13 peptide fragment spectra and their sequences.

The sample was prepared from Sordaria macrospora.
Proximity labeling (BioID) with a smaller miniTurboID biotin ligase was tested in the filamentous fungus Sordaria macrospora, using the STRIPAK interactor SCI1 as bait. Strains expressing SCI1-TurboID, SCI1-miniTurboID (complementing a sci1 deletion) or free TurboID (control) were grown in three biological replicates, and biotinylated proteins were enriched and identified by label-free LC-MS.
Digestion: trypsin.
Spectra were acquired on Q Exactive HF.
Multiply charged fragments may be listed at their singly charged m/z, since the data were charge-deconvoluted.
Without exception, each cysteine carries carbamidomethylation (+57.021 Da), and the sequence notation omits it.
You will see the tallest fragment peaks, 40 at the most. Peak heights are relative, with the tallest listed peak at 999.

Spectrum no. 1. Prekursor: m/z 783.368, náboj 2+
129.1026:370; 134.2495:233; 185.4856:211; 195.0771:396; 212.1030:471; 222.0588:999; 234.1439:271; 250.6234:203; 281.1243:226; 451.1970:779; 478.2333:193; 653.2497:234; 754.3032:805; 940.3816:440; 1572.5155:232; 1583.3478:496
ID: NPSTLIWTSDGCSK
Estimated confidence: 90%
Mods: only the fixed ones; Chemical formula: C66H104N18O24S; Share of listed intensity explained: 61%; Protein: Secretory phospholipase A2 (SMACR_09519, A0A8S8ZV95)
Fragment ions: y1-H2O 129.1026; b2-NH3 195.0771; b2 212.1030; y2 234.1439; b3-H2O 281.1243; y4 451.1970; y6 653.2497; y7 754.3032; y8 940.3816

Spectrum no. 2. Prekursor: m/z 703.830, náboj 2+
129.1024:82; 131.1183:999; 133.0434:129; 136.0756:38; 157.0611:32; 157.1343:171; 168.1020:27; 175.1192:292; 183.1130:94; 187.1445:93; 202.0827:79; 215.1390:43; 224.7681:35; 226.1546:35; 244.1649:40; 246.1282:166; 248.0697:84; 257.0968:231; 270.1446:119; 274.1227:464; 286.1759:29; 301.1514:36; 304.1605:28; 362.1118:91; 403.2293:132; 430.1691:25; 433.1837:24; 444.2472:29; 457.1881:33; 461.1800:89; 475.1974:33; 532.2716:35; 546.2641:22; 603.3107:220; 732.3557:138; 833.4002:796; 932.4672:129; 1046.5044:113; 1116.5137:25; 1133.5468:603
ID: LCSNVTEAEVER
Estimated confidence: 99%
Mods: only the fixed ones; Chemical formula: C56H95N17O23S; Share of listed intensity explained: 63%; Protein: mitochondrial processing peptidase (SMACR_05811, A0A8S8ZMY7)
Fragment ions: imm. C(cam) 133.0434; y1 175.1192; int(SN) 202.0827; a2 246.1282; int(CS) 248.0697; b2 274.1227; int(SNV) 301.1514; y2 304.1605; int(CSN) 362.1118; y3 403.2293; b4-H2O 457.1881; int(CSNV) 461.1800; b4 475.1974; y4 532.2716; y5 603.3107; y6 732.3557; y7 833.4002; y8 932.4672; y9 1046.5044; y10-NH3 1116.5137; y10 1133.5468

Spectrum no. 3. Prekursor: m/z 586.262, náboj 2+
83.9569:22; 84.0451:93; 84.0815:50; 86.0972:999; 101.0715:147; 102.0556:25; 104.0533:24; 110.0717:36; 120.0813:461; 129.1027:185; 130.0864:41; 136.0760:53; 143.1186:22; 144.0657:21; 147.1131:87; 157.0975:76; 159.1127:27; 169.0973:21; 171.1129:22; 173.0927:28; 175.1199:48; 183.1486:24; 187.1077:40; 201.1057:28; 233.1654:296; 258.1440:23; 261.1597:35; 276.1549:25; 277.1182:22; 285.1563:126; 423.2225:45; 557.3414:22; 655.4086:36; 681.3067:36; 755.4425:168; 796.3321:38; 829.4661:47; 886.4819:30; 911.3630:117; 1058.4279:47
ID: IFDDEEFEK
Estimated confidence: 99%
Mods: none; Chemical formula: C53H74N10O20; Share of listed intensity explained: 71%; Protein: Saccharopine dehydrogenase [NAD(+), L-lysine-forming] (SMACR_02849, A0A8S8ZV45)
Fragment ions: imm. E-H2O 84.0451; imm. K-NH3 84.0815; imm. L/I 86.0972; imm. E 102.0556; imm. F 120.0813; y1-H2O 129.1027; y1-NH3 130.0864; y1 147.1131; a2 233.1654; y2-H2O 258.1440; b2 261.1597; y2 276.1549; int(EF) 277.1182; y3 423.2225; y5 681.3067; y6 796.3321; y7 911.3630; y8 1058.4279

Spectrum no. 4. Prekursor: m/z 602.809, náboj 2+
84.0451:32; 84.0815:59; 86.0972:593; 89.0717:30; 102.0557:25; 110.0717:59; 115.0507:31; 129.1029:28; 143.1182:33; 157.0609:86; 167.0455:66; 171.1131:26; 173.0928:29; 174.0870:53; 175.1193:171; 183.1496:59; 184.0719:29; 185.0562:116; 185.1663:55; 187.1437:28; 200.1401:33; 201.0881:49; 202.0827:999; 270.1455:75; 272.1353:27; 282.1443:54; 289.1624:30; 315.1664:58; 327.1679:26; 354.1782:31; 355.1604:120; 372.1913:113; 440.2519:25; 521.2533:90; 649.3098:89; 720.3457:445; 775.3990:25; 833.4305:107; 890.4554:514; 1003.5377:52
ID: SNIGIAQTMNR
Estimated confidence: 99%
Mods: none; Chemical formula: C48H85N17O17S; Share of listed intensity explained: 82%; Protein: Major facilitator superfamily (MFS) profile domain-containing protein (SMACR_08346, A0A8S8ZNA1)
Fragment ions: imm. Q-NH3 84.0451; imm. L/I 86.0972; int(IG-CO) 143.1182; int(IG) 171.1131; a2 174.0870; y1 175.1193; b2-H2O 184.0719; b2-NH3 185.0562; b2 202.0827; y2-NH3 272.1353; y2 289.1624; b3 315.1664; b4-H2O 354.1782; b4-NH3 355.1604; b4 372.1913; y4 521.2533; y5 649.3098; y6 720.3457; y7 833.4305; y8 890.4554; y9 1003.5377

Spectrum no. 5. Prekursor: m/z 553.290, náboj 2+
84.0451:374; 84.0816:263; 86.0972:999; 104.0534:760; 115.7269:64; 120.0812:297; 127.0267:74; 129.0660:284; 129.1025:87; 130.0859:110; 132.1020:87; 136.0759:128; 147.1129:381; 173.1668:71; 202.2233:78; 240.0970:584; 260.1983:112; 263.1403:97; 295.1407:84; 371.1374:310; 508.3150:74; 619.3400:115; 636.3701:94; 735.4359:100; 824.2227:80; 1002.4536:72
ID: [Gln->pyro-Glu]-QQMVQTFLK
Estimated confidence: 99%
Mods: cyclisation to pyroglutamate on the N-terminus; Chemical formula: C50H80N12O14S; Share of listed intensity explained: 81%; Protein: Uncharacterized protein (SMACR_08289, A0A8S8ZPF2)
Fragment ions: a1 84.0451; imm. K-NH3 84.0816; imm. L/I 86.0972; imm. M 104.0534; imm. F 120.0812; y1-H2O 129.1025; y1-NH3 130.0859; y1 147.1129; b2 240.0970; y2 260.1983; b3 371.1374; y4 508.3150; y5-NH3 619.3400; y5 636.3701; y6 735.4359

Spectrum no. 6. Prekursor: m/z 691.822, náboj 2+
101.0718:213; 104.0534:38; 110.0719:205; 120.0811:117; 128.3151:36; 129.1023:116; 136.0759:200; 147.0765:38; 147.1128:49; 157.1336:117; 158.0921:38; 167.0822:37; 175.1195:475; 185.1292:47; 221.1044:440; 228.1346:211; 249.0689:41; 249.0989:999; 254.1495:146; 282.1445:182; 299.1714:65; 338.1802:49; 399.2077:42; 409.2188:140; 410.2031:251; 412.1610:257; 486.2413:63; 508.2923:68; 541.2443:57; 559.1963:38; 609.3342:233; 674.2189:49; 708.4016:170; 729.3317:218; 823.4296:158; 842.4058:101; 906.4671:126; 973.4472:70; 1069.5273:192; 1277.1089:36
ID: [Gln->pyro-Glu]-QAVQMLNESSHR
Estimated confidence: 90%
Mods: cyclisation to pyroglutamate on the N-terminus; Chemical formula: C56H91N19O20S; Share of listed intensity explained: 35%; Protein: Uncharacterized protein (SMACR_08401, A0A8S8ZA57)
Fragment ions: imm. Q 101.0718; imm. M 104.0534; imm. H 110.0719; y1-NH3 158.0921; y1 175.1195; a3 254.1495; b3 282.1445; int(AVQ) 299.1714; y3 399.2077; b4 410.2031; y4 486.2413; b5 541.2443; y6 729.3317; y7 842.4058; y8 973.4472

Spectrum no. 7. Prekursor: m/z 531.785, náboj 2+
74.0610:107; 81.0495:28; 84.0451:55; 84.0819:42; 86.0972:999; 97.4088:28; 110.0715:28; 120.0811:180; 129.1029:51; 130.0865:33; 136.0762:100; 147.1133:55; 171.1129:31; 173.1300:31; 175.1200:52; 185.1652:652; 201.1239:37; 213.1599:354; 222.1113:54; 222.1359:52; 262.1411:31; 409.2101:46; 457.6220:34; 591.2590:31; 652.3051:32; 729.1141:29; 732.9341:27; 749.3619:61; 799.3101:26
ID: LVTPGWFDK
Estimated confidence: 99%
Mods: none; Chemical formula: C52H75N11O13; Share of listed intensity explained: 82%; Protein: Uncharacterized protein (SMACR_01282, A0A8S8ZXI4)
Fragment ions: imm. T 74.0610; imm. K-NH3 84.0819; imm. L/I 86.0972; imm. F 120.0811; y1-H2O 129.1029; y1-NH3 130.0865; y1 147.1133; int(VT-CO) 173.1300; a2 185.1652; int(VT) 201.1239; b2 213.1599; y2 262.1411; y3 409.2101; y5 652.3051; y6 749.3619

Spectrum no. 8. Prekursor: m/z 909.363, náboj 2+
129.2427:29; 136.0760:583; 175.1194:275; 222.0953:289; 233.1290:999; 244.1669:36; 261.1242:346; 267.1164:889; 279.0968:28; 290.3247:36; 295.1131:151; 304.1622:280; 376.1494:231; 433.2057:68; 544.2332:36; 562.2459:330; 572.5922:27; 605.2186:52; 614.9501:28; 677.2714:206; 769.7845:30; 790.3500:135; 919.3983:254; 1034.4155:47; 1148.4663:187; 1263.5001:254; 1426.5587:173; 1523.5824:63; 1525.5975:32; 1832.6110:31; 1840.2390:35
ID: MYPYDNDELDEEER
Estimated confidence: 99%
Mods: none; Chemical formula: C76H108N18O32S; Share of listed intensity explained: 90%; Protein: Septin-type G domain-containing protein (SMACR_07250, A0A8S8ZL70)
Fragment ions: imm. Y 136.0760; y1 175.1194; int(YP-CO) 233.1290; int(YP) 261.1242; a2 267.1164; int(YD) 279.0968; b2 295.1131; y2 304.1622; int(PYD) 376.1494; y3 433.2057; y4-H2O 544.2332; y4 562.2459; int(PYDND) 605.2186; y5 677.2714; y6 790.3500; y7 919.3983; y8 1034.4155; y9 1148.4663; y10 1263.5001; y11 1426.5587

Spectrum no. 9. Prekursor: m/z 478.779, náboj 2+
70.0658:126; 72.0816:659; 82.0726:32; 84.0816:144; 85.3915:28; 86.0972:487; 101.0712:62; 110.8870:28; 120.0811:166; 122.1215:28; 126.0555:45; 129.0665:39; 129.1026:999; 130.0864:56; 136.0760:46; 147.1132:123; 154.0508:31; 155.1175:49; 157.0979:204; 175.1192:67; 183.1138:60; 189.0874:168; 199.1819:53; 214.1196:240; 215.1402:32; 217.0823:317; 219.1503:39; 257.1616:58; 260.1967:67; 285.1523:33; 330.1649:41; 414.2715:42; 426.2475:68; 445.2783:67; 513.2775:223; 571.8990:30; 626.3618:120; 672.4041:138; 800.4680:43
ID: GVGAGGIGQIK
Estimated confidence: 99%
Mods: none; Chemical formula: C41H73N13O13; Share of listed intensity explained: 65%; Protein: Protein kinase domain-containing protein (SMACR_00176, A0A8S9A4I5)
Fragment ions: imm. V 72.0816; imm. K-NH3 84.0816; imm. L/I 86.0972; imm. Q 101.0712; int(GA) 129.0665; a2 129.1026; y1-NH3 130.0864; y1 147.1132; b2 157.0979; b3 214.1196; a4 257.1616; y2 260.1967; b4 285.1523; y4 445.2783; y7 672.4041; y9 800.4680

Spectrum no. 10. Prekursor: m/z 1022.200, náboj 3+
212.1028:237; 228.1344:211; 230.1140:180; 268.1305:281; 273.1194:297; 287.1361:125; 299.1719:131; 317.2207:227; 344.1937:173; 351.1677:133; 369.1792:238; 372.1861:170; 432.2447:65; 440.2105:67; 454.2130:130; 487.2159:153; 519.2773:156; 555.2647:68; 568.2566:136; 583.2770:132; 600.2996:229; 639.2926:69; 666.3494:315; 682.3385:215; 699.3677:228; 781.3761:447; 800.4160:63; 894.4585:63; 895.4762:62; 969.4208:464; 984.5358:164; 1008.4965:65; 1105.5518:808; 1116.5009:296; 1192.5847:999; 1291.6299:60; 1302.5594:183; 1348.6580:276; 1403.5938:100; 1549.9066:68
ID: TGNVDLVTLALNLYTQGVSPNIDFSDLGK
Estimated confidence: 99%
Mods: none; Chemical formula: C136H218N34O46; Share of listed intensity explained: 70%; Protein: 2-isopropylmalate synthase (SMACR_05453, A0A8S8ZLV2)
Fragment ions: int(PN) 212.1028; int(LN) 228.1344; int(TQ) 230.1140; b3 273.1194; int(TQG) 287.1361; int(ALN) 299.1719; y3 317.2207; a4 344.1937; b4 372.1861; y4 432.2447; int(PNID) 440.2105; b5 487.2159; y5 519.2773; b6-NH3 583.2770; b6 600.2996; y6 666.3494; b7-NH3 682.3385; b7 699.3677; y7 781.3761; b8 800.4160; y8 894.4585; b10 984.5358; y9 1008.4965; y10 1105.5518; y11 1192.5847

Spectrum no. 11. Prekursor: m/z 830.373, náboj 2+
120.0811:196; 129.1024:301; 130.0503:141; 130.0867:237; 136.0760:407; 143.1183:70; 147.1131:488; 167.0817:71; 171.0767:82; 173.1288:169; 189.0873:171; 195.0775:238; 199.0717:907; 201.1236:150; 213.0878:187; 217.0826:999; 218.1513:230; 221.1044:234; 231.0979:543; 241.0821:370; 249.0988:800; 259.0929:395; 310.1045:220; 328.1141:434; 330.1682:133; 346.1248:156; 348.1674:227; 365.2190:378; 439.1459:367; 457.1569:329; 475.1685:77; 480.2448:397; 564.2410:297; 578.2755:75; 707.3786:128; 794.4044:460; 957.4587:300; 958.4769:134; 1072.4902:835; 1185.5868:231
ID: EESEIDYSNLDFAK
Estimated confidence: 99%
Mods: none; Chemical formula: C72H106N16O29; Share of listed intensity explained: 74%; Protein: MIF4G domain-containing protein (SMACR_02142, A0A8S8ZRA9)
Fragment ions: imm. F 120.0811; y1-H2O 129.1024; y1-NH3 130.0867; imm. Y 136.0760; y1 147.1131; int(ES-CO) 189.0873; int(ES-H2O) 199.0717; y2-NH3 201.1236; int(ES) 217.0826; y2 218.1513; a2 231.0979; b2-H2O 241.0821; b2 259.0929; b3-H2O 328.1141; int(SEI) 330.1682; b3 346.1248; y3 365.2190; b4-H2O 457.1569; b4 475.1685; y4 480.2448; y6 707.3786; y7 794.4044; y8 957.4587; y9 1072.4902; y10 1185.5868

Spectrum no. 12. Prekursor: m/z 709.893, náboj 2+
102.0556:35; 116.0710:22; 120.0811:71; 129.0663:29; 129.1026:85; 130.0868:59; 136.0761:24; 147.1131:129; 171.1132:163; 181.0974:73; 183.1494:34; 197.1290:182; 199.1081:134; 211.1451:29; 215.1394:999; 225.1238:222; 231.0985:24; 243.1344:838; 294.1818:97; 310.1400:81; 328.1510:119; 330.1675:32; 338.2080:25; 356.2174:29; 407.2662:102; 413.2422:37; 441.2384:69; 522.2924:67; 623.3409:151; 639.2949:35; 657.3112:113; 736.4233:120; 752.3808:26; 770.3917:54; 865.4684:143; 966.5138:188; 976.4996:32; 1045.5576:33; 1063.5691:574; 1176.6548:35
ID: ELLPTEITDLFK
Estimated confidence: 99%
Mods: none; Chemical formula: C66H107N13O21; Share of listed intensity explained: 92%; Protein: 2-isopropylmalate synthase (SMACR_05453, A0A8S8ZLV2)
Fragment ions: a1 102.0556; imm. F 120.0811; y1-H2O 129.1026; y1-NH3 130.0868; y1 147.1131; int(PT-CO) 171.1132; int(PT-H2O) 181.0974; int(LP-CO) 183.1494; int(PT) 199.1081; int(LP) 211.1451; a2 215.1394; b2-H2O 225.1238; int(TE) 231.0985; b2 243.1344; y2 294.1818; int(PTE-H2O) 310.1400; int(PTE) 328.1510; int(ITD) 330.1675; b3-H2O 338.2080; b3 356.2174; y3 407.2662; int(LPTE) 441.2384; y4 522.2924; y5 623.3409; int(PTEITD) 657.3112; y6 736.4233; y7 865.4684; y8 966.5138; y9-H2O 1045.5576; y9 1063.5691; y10 1176.6548

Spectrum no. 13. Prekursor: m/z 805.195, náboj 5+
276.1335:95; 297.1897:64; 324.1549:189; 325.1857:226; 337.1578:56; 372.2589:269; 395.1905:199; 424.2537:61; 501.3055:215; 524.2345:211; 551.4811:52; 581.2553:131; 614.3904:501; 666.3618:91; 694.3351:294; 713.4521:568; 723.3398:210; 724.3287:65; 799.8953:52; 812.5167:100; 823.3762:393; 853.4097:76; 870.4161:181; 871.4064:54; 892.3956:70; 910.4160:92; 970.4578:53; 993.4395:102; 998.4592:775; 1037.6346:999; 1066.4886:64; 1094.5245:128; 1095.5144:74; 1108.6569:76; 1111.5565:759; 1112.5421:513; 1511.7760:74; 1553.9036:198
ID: TLQHENFQLPPEAEGLESTTTTSGDDDAPQVVIEKPK
Estimated confidence: 90%
Mods: none; Chemical formula: C173H273N45O65; Share of listed intensity explained: 71%; Protein: Uncharacterized protein (SMACR_00877, A0A8S8ZJP6)
Fragment ions: int(FQ) 276.1335; int(PPE) 324.1549; b3-H2O 325.1857; y3 372.2589; int(PPEA) 395.1905; int(PQVV) 424.2537; y4 501.3055; int(PPEAE) 524.2345; int(PPEAEG) 581.2553; y5 614.3904; y6 713.4521; b6 723.3398; y7 812.5167; b7 870.4161; b8 998.4592; y9 1037.6346; b9-NH3 1094.5245; y10 1108.6569; b9 1111.5565